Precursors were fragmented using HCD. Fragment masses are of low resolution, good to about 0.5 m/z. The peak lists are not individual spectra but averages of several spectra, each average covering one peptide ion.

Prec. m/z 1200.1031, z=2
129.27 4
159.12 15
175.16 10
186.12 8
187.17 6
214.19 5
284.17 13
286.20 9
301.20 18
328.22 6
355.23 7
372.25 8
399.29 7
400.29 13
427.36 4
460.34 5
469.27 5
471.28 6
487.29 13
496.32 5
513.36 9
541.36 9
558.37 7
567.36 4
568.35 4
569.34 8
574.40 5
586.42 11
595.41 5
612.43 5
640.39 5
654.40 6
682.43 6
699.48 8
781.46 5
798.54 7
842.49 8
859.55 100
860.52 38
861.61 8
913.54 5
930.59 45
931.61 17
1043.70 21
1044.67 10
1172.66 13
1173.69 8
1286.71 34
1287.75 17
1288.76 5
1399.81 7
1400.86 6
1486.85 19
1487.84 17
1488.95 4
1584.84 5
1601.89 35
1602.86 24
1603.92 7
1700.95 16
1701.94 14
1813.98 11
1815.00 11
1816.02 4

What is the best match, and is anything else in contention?
- WNADVLVDSINELAPSTNWVR - firm, 99%

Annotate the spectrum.
175.16 (y1); 284.17 (b2-NH3); 301.20 (b2); 355.23 (b3-NH3); 372.25 (b3); 460.34 (y3); 469.27 (b4-H2O); 487.29 (b4); 558.37 (a5); 569.34 (b5-NH3); 574.40 (y4); 586.42 (b5); 682.43 (b6-NH3); 699.48 (b6); 781.46 (b7-NH3); 798.54 (b7); 842.49 (y7-NH3); 859.55 (y7); 860.52 (y7 iso1); 930.59 (y8); 931.61 (y8 iso1); 1043.70 (y9); 1044.67 (y9 iso1); 1172.66 (y10); 1173.69 (y10 iso1); 1286.71 (y11); 1287.75 (y11 iso1); 1399.81 (y12); 1400.86 (y12 iso1); 1486.85 (y13); 1487.84 (y13 iso1); 1584.84 (y14-NH3); 1601.89 (y14); 1602.86 (y14 iso1); 1700.95 (y15); 1701.94 (y15 iso1); 1813.98 (y16); 1815.00 (y16 iso1)

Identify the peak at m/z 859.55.
That's y7 at m/z 859.55, in other words the last 7 residues (PSTNWVR), charge 1+.

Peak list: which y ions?
y1, y3, y4, y7, y8, y9, y10, y11, y12, y13, y14, y15 and y16.